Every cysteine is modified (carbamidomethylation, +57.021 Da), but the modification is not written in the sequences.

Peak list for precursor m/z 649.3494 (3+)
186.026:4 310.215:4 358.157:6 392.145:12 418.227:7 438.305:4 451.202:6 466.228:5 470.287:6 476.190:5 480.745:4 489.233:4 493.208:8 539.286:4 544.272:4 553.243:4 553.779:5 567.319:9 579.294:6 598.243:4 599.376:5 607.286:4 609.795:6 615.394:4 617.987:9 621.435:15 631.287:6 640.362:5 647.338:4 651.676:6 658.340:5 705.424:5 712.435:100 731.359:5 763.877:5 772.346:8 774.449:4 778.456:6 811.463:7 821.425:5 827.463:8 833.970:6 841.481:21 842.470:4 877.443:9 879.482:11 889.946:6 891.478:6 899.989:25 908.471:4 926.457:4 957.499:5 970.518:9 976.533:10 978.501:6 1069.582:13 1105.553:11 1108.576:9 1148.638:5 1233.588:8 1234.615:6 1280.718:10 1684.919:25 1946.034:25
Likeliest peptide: FDEFKPLVEEPQNLIK [confident, 99%]
Error: +3.4 ppm
Intensity explained: 49%
Protein's organism: Homo sapiens
Measured neutral mass: 1945.026 Da
Order not shown by the fragments: F4-K5, P6-L7, Q12-K16
Assigned peaks: 712.44 = y6+, 899.99 = y15++, 1946.03 = parent+, 841.48 = y7+, 1069.58 = y9+, 392.15 = b3+, 1105.55 = b9+, 976.53 = b8+, 877.44 = b7+, 970.52 = y8+, 833.97 = y14-NH3++, 891.48 = y15-NH3++, 1234.62 = b10+, 640.36 = y11++, 842.47 = y14++, 615.39 = y5+, 544.27 = b9-H2O++, 310.22 = internal PLV, 438.31 = internal KPLV

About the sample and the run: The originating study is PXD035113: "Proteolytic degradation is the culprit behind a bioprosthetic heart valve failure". Source organism: Homo sapiens. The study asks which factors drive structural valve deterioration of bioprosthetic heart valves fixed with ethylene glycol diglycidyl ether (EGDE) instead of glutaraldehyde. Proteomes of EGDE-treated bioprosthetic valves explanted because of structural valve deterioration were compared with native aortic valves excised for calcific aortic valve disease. Digestion was done with trypsin. The data come from maXis.